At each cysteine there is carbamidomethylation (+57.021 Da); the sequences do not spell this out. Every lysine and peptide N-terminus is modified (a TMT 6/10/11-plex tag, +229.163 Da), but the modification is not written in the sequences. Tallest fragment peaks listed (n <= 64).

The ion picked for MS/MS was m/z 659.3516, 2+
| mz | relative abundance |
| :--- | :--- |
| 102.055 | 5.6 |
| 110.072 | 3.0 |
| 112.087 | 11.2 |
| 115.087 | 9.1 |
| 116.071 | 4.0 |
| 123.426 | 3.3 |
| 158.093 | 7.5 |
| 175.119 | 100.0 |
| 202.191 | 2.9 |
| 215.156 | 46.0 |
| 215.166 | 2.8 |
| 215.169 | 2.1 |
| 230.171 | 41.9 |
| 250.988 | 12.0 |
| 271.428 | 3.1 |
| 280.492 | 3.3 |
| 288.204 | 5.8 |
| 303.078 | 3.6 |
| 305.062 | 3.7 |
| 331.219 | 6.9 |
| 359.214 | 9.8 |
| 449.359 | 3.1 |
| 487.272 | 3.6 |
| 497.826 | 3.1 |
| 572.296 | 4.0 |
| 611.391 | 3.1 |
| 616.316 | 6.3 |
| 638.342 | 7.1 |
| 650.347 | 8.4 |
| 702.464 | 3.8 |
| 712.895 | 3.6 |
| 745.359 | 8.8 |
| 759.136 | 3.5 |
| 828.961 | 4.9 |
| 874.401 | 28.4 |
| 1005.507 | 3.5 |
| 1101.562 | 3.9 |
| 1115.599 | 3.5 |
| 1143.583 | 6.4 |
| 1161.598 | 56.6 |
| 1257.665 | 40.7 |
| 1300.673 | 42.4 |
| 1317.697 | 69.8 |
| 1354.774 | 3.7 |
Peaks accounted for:
ion	m/z
Imm-E	102.06
Imm-R-NH3	112.09
y1-NH3	158.09
y1	175.12
cleaved tag	230.17
y2	331.22
b1	359.21
b2	487.27
b7^2+	572.30
b3	616.32
p-H2O^2+	650.35
b4	745.36
b5	874.40
b7	1143.58
p	1317.70
Suggested sequence: EQEEELRR
Confidence: very high, 99%
Molecular formula: C51[13C]4H93N16[15N]O20
Monoisotopic mass: 1316.6887 Da
Mass error: -0.1 ppm
Intensity explained: 52%
Bond coverage: 7 of 7
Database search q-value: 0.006
Protein match: Hepatoma-derived growth factor-related protein 2 (HDGFL2, Q7Z4V5)
Species: Homo sapiens
Neutral mass: 1316.689 Da
Order not shown by the fragments: none

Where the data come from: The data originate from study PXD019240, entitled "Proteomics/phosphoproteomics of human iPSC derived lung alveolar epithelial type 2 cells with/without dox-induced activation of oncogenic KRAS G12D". The sample was prepared from Homo sapiens. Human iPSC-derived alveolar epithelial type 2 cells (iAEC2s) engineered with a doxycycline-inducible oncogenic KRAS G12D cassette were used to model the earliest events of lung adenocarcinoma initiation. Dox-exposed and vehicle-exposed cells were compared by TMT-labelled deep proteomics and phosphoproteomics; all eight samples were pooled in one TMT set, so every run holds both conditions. The sample: strain: iPSC line with NKX2-1 GFP and SFTPC tdTomato reporters; material: iPSC-derived alveolar epithelial type 2 cells; genotype: doxycycline-inducible KRAS G12D in AAVS1; extract: whole proteome; tmt mix: doxycycline vs vehicle. The protein sample was treated with trypsin for digestion. Spectrometer: Q Exactive HF-X. Note that fragments of known charge are reported as if singly charged.